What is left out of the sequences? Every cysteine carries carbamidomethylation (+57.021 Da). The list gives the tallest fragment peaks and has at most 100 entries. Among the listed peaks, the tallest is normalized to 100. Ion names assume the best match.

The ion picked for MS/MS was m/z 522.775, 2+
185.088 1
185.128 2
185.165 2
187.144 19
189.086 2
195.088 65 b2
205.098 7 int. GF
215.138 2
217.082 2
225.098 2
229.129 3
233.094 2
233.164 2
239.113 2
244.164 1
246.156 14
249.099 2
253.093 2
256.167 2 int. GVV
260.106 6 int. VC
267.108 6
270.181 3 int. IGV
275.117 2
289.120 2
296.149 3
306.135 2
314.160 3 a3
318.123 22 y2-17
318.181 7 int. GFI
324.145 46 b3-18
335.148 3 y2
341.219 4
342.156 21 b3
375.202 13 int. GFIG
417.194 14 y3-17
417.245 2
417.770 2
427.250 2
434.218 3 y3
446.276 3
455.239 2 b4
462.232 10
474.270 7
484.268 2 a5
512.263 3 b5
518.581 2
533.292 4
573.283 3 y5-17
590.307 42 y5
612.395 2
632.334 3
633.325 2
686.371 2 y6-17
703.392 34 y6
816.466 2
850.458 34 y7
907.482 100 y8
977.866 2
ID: HGFIGVVCR, probability 0.99
Bond coverage: 7 of 8
Organism: Leishmania mexicana
Precursor neutral mass: 1043.535 Da
Stretches of unproven order: C8-R9

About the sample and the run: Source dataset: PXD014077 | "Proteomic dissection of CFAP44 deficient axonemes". Origin (species): Leishmania mexicana MHOM/GT/2001/U1103. The digestion used trypsin. Acquired on Q Exactive with HCD.